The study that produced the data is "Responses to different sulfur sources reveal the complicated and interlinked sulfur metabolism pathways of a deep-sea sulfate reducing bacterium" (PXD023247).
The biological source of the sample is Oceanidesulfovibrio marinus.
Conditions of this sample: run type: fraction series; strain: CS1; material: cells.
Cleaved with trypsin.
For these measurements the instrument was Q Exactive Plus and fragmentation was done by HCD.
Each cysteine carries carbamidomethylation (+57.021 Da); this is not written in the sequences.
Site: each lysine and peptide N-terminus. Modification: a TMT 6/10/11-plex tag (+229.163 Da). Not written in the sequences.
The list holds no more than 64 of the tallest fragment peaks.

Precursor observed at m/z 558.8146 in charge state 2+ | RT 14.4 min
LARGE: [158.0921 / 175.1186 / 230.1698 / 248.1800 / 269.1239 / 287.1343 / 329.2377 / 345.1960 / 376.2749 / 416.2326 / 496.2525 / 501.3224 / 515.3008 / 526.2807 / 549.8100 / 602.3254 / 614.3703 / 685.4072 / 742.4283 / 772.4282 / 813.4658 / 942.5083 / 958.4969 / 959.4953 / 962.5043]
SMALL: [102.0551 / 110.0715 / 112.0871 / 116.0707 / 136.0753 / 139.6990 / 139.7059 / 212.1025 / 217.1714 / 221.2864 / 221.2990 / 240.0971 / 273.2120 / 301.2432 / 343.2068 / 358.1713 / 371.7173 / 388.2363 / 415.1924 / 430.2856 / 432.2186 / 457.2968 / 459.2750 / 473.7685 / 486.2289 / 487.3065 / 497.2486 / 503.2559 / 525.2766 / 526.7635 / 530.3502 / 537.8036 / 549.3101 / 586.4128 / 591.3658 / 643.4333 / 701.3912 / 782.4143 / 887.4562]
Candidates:
1. DAVVAGAER | 99%
Explained intensity: 59%
Bonds covered: 8 of 8
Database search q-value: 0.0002
Stretches of unproven order: none
Matched peaks: 102.06 = Imm-E, 112.09 = Imm-R-NH3, 158.09 = y1-NH3, 175.12 = y1, 230.17 = whole tag, 287.13 = y2-NH3, 345.20 = b1, 358.17 = y3-NH3, 388.24 = a2, 415.19 = y4-NH3, 416.23 = b2, 432.22 = y4, 486.23 = y5-NH3, 487.31 = a3, 503.26 = y5, 515.30 = b3, 549.81 = precursor-H2O++, 602.33 = y6, 614.37 = b4, 685.41 = b5, 701.39 = y7, 742.43 = b6, 772.43 = y8, 813.47 = b7, 942.51 = b8